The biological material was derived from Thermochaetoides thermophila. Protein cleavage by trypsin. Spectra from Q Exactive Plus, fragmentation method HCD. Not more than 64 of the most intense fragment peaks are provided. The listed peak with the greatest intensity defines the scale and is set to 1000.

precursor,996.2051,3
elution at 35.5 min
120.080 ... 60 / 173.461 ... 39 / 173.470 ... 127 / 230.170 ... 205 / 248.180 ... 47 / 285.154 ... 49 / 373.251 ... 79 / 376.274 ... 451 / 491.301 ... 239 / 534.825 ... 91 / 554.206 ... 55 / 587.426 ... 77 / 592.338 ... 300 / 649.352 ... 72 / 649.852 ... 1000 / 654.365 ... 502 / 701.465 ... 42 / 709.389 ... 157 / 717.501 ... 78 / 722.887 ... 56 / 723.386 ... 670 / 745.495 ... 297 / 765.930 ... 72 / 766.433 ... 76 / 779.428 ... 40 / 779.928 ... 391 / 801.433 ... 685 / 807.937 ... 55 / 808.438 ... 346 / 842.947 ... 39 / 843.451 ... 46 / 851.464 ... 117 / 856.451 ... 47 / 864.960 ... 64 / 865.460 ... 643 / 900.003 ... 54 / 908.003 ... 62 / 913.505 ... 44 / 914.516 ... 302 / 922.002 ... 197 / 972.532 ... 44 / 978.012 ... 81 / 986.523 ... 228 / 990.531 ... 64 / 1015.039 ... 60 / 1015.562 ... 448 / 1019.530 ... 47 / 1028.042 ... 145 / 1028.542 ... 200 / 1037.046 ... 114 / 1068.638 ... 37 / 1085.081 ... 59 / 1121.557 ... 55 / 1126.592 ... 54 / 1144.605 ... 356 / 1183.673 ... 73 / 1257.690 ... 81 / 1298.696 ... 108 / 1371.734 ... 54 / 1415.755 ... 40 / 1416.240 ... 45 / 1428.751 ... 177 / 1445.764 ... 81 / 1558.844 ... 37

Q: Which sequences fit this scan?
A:
1. (tmt)-K(tmt)GTPPEDDFLGNLETLFYDK(tmt), probability 99%

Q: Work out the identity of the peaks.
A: 649.852 -> b8++, 801.433 -> y4, 723.386 -> b9++, 865.460 -> b12++, 654.365 -> y3, 376.274 -> y1, 1015.562 -> y6, 779.928 -> b10++, 1144.605 -> y7, 808.438 -> b11++, 914.516 -> y5, 592.338 -> b7++, 745.495 -> b3, 491.301 -> y2, 986.523 -> b14++, 230.170 -> whole tag, 1028.542 -> b15-NH3++, 922.002 -> b13++, 1428.751 -> y10, 1028.042 -> b15-H2O++, 1037.046 -> b15++, 1298.696 -> b8, 534.825 -> b6++, 1257.690 -> y8, 1445.764 -> b9, 978.012 -> b14-NH3++, 373.251 -> b3++, 717.501 -> a3, 587.426 -> b1, 1183.673 -> b7, 990.531 -> prec-NH3+++, 120.080 -> imm. F, 1085.081 -> b16-NH3++, 1121.557 -> y17++, 554.206 -> int(PPEDD), 1126.592 -> y7-H2O, 1371.734 -> y9, 285.154 -> int(LGN), 856.451 -> b12-H2O++, 1068.638 -> b6, 1558.844 -> b10

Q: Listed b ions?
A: b1, b3, b6, b7, b8, b9, b10, b11, b12, b13, b14 and b15.

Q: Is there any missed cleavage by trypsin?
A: 1 left uncut: after K1.